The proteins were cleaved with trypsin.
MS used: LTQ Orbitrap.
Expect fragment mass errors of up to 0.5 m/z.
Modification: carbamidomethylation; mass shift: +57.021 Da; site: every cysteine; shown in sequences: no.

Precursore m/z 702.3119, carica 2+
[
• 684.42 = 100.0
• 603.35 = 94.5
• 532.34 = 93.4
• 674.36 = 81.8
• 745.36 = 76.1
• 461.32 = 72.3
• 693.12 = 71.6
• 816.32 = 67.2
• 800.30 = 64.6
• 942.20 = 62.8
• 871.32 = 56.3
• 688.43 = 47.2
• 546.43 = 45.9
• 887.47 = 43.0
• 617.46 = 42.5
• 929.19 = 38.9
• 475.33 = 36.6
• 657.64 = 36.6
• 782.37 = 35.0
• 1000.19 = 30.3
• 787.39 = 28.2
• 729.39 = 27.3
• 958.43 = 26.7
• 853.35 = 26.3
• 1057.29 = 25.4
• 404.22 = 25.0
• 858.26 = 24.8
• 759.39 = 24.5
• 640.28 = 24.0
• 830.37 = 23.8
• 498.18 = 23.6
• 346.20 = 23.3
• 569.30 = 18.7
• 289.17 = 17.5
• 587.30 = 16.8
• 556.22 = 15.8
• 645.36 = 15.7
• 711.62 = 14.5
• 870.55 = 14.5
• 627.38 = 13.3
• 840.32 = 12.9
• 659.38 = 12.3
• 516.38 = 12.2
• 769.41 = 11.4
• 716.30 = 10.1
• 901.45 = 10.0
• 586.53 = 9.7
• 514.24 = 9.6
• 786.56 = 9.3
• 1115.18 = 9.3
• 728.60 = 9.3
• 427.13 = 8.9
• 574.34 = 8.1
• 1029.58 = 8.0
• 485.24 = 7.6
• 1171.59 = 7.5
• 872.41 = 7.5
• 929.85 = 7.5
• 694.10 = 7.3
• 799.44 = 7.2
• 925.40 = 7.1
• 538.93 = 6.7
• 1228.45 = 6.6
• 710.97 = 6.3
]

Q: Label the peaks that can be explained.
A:
475.33  y5
546.43  y6 +A
617.46  y7 +A
688.43  y8 +A
759.39  y9 +A
830.37  y10 +A
901.45  y11 +A
574.34  b7
645.36  b8 +A
716.30  b9 +A
787.39  b10 +A
858.26  b11 +A
485.24  b6-H2O
556.22  b7-H2O
627.38  b8-H2O
769.41  b10-H2O
840.32  b11-H2O
289.17  y3 or a4
404.22  y4 or a5
693.12  parent-H2O++

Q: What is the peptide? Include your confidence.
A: GGDSDAAAAAAAADGGR 0.99

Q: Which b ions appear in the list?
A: b7, b8, b9, b10 and b11.

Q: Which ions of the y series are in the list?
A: y5, y6, y7, y8, y9, y10 and y11.

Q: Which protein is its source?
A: Major ampullate spidroin 3B variant 3 (MaSp3B3, A0A8X6WIM3), residues 621 to 637.